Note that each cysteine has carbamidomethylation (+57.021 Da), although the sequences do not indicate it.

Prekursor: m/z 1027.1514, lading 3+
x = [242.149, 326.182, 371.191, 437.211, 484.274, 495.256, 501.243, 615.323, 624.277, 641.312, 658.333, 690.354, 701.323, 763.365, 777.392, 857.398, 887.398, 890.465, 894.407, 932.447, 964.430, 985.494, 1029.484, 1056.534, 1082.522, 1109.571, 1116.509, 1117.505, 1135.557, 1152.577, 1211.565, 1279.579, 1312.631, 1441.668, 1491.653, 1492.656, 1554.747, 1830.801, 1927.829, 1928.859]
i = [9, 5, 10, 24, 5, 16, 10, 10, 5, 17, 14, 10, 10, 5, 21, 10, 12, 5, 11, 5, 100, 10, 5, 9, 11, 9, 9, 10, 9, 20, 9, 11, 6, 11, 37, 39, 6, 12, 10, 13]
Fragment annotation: 501.243 y3 +YYR, 701.323 y5 +AE, 887.398 y6 +W, 1029.484 y8 +AA, 1116.509 y9 +S, 1279.579 y10 +Y, 1491.653 y12 +PD, 1830.801 y16, 964.430 y17^2+ +P, 1211.565 y23^2+, 658.333 b6, 1152.577 b12, 641.312 b6-NH3, 1135.557 b12-NH3, 437.211 int PPGGQ, 495.256 int PAPTGA, 1117.505 y9 isotope, 1492.656 y12 isotope
First choice: [Carbamyl]-KMGQAVPAPTGAPPGGQPDYSAAWAEYYR, 0.90
Modifications: carbamylation on the N-terminus
Elemental formula: C138H199N37O42S
Monoisotopic mass: 3078.4294 Da
Bonds covered: 10 of 28
Species: Homo sapiens
Measured neutral mass: 3078.432 Da
Stretches of unproven order: K1-V6, P7-A12, P14-Q17, P18-D19, A25-E26, Y27-R29

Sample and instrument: Sample organism: Homo sapiens. Conditions of this sample: strain: LoVo. For digestion, trypsin was used. Which fragmentation method? HCD.